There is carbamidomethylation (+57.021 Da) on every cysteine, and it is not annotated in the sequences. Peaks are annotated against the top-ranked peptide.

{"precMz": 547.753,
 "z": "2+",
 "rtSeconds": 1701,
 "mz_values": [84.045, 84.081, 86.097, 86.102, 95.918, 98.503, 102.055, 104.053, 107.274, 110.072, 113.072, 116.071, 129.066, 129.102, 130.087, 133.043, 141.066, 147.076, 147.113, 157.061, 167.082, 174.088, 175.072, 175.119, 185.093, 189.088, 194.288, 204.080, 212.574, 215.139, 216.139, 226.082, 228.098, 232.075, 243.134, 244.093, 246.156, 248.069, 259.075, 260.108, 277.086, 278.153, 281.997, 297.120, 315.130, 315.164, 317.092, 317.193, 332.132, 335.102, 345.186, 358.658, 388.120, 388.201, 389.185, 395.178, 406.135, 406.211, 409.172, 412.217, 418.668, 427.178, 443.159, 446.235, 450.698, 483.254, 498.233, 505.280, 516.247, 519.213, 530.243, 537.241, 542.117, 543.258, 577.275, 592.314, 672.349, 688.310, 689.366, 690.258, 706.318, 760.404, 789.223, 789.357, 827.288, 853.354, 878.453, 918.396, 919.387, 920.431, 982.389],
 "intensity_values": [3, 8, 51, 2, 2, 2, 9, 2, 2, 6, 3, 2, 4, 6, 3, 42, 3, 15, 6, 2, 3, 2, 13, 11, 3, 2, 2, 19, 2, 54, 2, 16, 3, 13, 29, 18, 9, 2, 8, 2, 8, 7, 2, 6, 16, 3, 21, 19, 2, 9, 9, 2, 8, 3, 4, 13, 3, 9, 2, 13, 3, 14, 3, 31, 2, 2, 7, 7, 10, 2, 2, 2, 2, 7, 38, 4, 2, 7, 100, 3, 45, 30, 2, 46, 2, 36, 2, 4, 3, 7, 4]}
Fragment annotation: 84.045 is imm Q-NH3, 84.081 is imm K-NH3, 104.053 is imm M, 129.102 is y_1-H2O, 130.087 is y_1-NH3, 133.043 is imm C(cam), 147.076 is a_2, 147.113 is y_1, 157.061 is b_2-H2O, 175.072 is b_2, 278.153 is y_2, 315.164 is internal SVQ, 317.092 is b_3-H2O, 335.102 is b_3, 345.186 is y_6 2+, 388.201 is y_3-H2O, 389.185 is y_3-NH3, 406.135 is b_4, 406.211 is y_3, 412.217 is internal PSVQ, 505.280 is y_4, 543.258 is internal PSVQM, 592.314 is y_5, 689.366 is y_6, 760.404 is y_7, 920.431 is y_8
Ranked matches:
* SSCAPSVQMK - 0.99
Modifications: only the fixed ones
Chemical formula: C43H75N13O16S2
Calculated monoisotopic mass: 1093.4896 Da
Share of listed intensity explained: 35%
Backbone bonds with an ion: 8 of 9
Species: Homo sapiens
Observed mass: 1093.491 Da

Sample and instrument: Material from Homo sapiens was analysed. The sample: strain: U2OS; treatment: hydroxyurea; time: 2 h; extract: His10-SUMO-2 conjugate purification (denaturing). The proteins were cleaved with trypsin. Fragmentation mode: HCD.